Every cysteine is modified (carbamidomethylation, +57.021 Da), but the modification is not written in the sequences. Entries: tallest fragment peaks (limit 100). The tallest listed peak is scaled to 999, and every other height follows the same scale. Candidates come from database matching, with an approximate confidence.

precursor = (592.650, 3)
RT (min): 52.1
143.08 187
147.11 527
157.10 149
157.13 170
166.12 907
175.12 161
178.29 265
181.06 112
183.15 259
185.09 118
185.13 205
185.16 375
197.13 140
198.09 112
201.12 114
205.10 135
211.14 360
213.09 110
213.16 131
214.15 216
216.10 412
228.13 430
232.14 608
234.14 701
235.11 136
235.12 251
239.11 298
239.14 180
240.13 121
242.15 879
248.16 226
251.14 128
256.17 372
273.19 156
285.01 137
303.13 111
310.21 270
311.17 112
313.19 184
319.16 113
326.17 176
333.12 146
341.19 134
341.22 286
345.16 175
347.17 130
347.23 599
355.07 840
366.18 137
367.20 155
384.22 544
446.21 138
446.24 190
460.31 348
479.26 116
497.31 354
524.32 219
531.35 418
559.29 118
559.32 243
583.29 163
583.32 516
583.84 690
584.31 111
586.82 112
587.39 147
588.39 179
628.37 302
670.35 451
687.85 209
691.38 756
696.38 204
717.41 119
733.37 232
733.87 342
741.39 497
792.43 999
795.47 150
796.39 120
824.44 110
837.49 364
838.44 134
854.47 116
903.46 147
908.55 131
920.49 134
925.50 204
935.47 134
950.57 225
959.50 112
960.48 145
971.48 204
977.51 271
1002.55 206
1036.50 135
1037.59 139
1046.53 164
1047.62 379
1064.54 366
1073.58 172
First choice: AALQISQSGQTCALLSK 0.99
PTMs: only the fixed ones
Chemical formula: C74H130N22O26S
Share of listed intensity explained: 32%
Backbone bonds with an ion: 14 of 16
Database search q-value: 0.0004
From protein: Succinate dehydrogenase flavoprotein subunit (sdhA, P0AC43)
Residues: 22-38
Measured neutral mass: 1774.928 Da
Residues whose order the peaks leave open: S6-Q7
Marked peaks:
ion	m/z
y1	147.11
y2	234.14
y3	347.23
y4	460.31
y5	531.35
y6	691.38
y7	792.43
y8	920.49
y9	977.51
y10	1064.54
b2	143.08
b3	256.17
b4	384.22
b5	497.31
y8-NH3	903.46
y9-H2O	959.50
y9-NH3	960.48
y10-H2O	1046.53
y13-H2O(2+)	687.85
b4-NH3	367.20
b9-H2O	838.44
int(SQS)	303.13
int(ALQ)	313.19
int(TCA)	333.12
int(CAL)	345.16
int(TCAL)	446.21

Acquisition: The sample originates from Escherichia coli. Conditions of this sample: run type: fraction series; strain: K12; material: affinity pull-down eluate from cell lysate; genotype: SPA-tagged nusG; treatment: anti-FLAG pull-down, bait NusG; extract: sulfo-SDA crosslinked tryptic peptides, peptide size exclusion fraction; fraction: SEC fraction 10. The digesting enzyme was trypsin. Acquisition was done on Orbitrap Fusion Lumos.